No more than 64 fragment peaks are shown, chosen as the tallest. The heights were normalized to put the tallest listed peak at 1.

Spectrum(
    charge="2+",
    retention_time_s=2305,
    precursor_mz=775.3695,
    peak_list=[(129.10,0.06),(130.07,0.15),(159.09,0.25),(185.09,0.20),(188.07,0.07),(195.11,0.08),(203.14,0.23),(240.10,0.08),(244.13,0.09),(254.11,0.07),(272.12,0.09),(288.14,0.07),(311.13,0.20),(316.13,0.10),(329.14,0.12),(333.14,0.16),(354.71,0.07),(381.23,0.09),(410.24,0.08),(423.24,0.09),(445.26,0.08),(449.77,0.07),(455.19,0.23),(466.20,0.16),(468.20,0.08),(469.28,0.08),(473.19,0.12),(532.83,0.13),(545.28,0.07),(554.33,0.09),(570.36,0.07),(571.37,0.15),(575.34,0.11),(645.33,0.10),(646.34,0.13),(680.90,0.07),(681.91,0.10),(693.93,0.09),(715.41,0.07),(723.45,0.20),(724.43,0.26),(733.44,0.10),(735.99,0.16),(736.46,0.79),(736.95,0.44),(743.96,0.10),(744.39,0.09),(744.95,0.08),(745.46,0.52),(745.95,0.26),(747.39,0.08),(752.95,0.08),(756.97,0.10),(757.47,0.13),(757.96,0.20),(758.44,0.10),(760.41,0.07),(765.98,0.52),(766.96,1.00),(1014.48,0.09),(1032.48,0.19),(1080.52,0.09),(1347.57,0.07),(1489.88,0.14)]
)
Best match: [+42.0106]-AASGSGMAQKTWELA [0.90]
PTMs: acetylation on the N-terminus | Formula: C66H104N18O23S | Theoretical neutral mass: 1548.7242 Da | Bond coverage: 5 of 14 | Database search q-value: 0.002 | Taxon: Homo sapiens | Neutral mass: 1548.724 Da
Fragment ions: 159.09 = Imm-W; 185.09 = b_2; 203.14 = y_2; 244.13 = a_3; 254.11 = b_3-H2O; 272.12 = b_3; 311.13 = b_4-H2O; 329.14 = b_4; 455.19 = b_6-H2O; 1032.48 = b_11

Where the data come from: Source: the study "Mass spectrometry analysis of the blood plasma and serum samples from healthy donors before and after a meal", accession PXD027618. Sampled organism(s): Homo sapiens. The peptides were measured without protease digestion. The spectra were recorded on Q Exactive HF.